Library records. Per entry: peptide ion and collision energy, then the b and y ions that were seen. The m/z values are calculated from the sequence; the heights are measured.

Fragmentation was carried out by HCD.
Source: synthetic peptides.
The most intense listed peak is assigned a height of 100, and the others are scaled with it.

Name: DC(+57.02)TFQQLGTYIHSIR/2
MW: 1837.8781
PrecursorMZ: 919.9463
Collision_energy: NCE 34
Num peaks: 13
175.1190 100 y1
276.0649 75 b2
288.2030 25 y2
375.2350 58 y3
377.1125 57 b3
512.2939 71 y4
524.1810 8 b4
625.3780 29 y5
652.2396 8 b5
658.3595 6 y11++
788.4413 31 y6
862.4329 4 y14++
889.4890 22 y7

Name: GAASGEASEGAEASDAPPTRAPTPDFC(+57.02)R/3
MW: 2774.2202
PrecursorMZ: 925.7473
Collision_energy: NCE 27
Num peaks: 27
175.1190 5 y1
200.1030 4 b3
287.1350 26 b4
344.1565 5 b5
473.1991 8 b6
482.2180 27 y3
482.2213 27 y8++
544.2361 6 b7
631.2682 14 b8
659.3221 6 y11++
707.8484 43 y12++
743.3670 81 y13++
760.3108 10 b9
800.8805 8 y14++
844.3965 23 y15++
879.9150 34 y16++
888.3694 4 b11
892.3982 7 y7
944.4363 39 y17++
963.4353 4 y8
979.9549 23 y18++
1008.4656 100 y19++
1072.9869 67 y20++
1116.5029 31 y21++
1152.0215 22 y22++
1216.5427 10 y23++
1245.0535 64 y24++

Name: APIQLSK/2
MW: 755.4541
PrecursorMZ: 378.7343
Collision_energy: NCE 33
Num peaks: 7
147.1128 55 y1
169.0972 34 b2
282.1812 13 b3
343.2158 76 y6++
475.2875 100 y4
588.3715 90 y5
685.4243 19 y6

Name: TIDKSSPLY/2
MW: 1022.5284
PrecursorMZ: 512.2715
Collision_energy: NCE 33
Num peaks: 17
182.0812 98 y1
215.1390 40 b2
295.1652 13 y2
316.6661 2 b6++
330.1660 7 b3
365.1925 15 b7++
392.2180 43 y3
458.2609 4 b4
479.2500 12 y4
545.2930 4 b5
566.2820 2 y5
632.3250 43 b6
694.3770 9 y6
729.3777 8 b7
809.4039 100 y7
842.4618 16 b8
922.4880 5 y8

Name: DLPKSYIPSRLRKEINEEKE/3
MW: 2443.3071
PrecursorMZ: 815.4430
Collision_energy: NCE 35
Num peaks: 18
148.0604 20 y1
229.1183 14 b2
276.1554 39 y2
405.1980 9 y3
534.2406 3 y4
541.2980 3 b5
704.3614 4 b6
761.3676 4 y6
814.4418 22 y13++
842.4807 5 b14++
870.9838 14 y14++
914.4982 12 b8
952.5154 29 y15++
996.0314 100 y16++
1060.0790 46 y17++
1085.0868 8 b18++
1108.6053 84 y18++
1149.1343 4 b19++

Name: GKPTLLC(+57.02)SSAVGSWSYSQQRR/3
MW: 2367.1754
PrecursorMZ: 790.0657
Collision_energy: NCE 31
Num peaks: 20
175.1190 14 y1
186.1237 15 b2
283.1765 3 b3
497.3082 2 b5
555.7756 2 y8++
610.3923 2 b6
627.8024 9 y10++
677.3365 8 y11++
712.8551 8 y12++
756.3711 15 y13++
799.8871 43 y14++
837.4326 2 y6
857.4550 3 b8
879.9025 100 y15++
936.4445 86 y16++
944.4870 3 b9
992.9865 52 y17++
1043.5104 46 y18++
1092.0367 88 y19++
1110.5439 2 y8

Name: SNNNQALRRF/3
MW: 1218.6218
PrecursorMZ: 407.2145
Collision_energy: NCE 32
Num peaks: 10
166.0863 6 y1
202.0822 19 b2
239.6479 2 y3++
296.1899 15 y4++
331.7085 14 y5++
395.7378 17 y6++
452.7592 33 y7++
509.7807 100 y8++
527.7787 2 b9++
566.8021 38 y9++

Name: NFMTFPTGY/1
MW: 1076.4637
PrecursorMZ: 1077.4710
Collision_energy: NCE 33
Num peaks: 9
182.0812 4 y1
239.1026 5 y2
262.1186 50 b2
340.1503 16 y3
393.1591 26 b3
437.2031 100 y4
494.2068 15 b4
584.2715 22 y5
641.2752 3 b5

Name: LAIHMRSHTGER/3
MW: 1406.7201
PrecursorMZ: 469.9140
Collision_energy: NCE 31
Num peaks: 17
175.1190 14 y1
185.1284 17 b2
361.1830 3 y3
361.7101 2 b6++
405.2262 2 b7++
421.7150 5 y7++
435.2714 2 b4
462.2307 8 y4
487.2353 40 y8++
555.7647 100 y9++
566.3119 1 b5
599.2896 1 y5
612.3068 68 y10++
617.3115 2 b11++
647.8253 60 y11++
686.3217 5 y6
1104.5731 1 b10

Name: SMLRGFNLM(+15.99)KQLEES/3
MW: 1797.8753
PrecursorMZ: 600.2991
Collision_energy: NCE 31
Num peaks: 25
106.0499 100 y1
219.0798 10 b2
235.0925 20 y2
364.1351 3 y3
403.7025 5 b7++
460.2446 7 b8++
477.2191 3 y4
488.2650 12 b4
497.2497 2 y8++
533.7623 4 b9++
554.2712 4 y9++
597.8098 9 b10++
661.8391 38 b11++
692.3549 14 b6
718.3810 43 b12++
733.3727 19 y6
734.3666 11 y12++
782.9023 33 b13++
790.9087 12 y13++
806.3978 36 b7
847.4236 14 b14++
880.4081 7 y7
919.4818 16 b8
1066.5172 40 b9
1194.6122 7 b10

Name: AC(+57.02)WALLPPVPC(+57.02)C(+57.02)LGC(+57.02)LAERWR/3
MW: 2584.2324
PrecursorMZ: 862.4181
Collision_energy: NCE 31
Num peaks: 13
175.1190 5 y1
232.0750 7 b2
418.1544 8 b3
489.1915 7 b4
602.2755 8 b5
715.3596 3 b6
789.3604 2 y12++
887.4209 5 y14++
935.9473 100 y15++
992.4893 16 y16++
1049.0314 9 y17++
1084.5499 9 y18++
1177.5896 5 y19++